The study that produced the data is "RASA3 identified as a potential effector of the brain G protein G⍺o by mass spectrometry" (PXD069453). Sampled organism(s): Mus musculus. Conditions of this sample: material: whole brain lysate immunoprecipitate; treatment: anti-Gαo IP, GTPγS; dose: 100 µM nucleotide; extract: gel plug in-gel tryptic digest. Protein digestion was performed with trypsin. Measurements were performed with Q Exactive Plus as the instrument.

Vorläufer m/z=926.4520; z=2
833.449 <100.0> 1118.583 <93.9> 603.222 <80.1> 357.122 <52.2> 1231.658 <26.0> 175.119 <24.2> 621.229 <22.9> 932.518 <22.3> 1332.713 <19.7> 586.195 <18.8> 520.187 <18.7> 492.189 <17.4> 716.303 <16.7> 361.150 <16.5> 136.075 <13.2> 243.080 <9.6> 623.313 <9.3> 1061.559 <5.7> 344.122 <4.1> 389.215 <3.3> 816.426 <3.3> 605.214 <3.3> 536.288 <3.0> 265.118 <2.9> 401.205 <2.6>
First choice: [Gln->pyro-Glu]-QMNYTIGEVPISFVDR
Est. probability: 0.99
Theoretical neutral mass: 1850.8873 Da | Share of listed intensity explained: 92% | Protein match: Dolichol-phosphate mannosyltransferase subunit 1 (Dpm1, O70152) | Protein's organism: Mus musculus
Explained peaks:
175.119 y1+
389.215 y3+
623.313 y5+
833.449 y7+
932.518 y8+
1061.559 y9+
1118.583 y10+
1231.658 y11+
1332.713 y12+
243.080 b2+
357.122 b3+
520.187 b4+
621.229 b5+
816.426 y7-NH3+
603.222 b5-H2O+
716.303 b6-H2O+
492.189 a4+
265.118 internal YT
401.205 internal TIGE
136.075 Imm-Y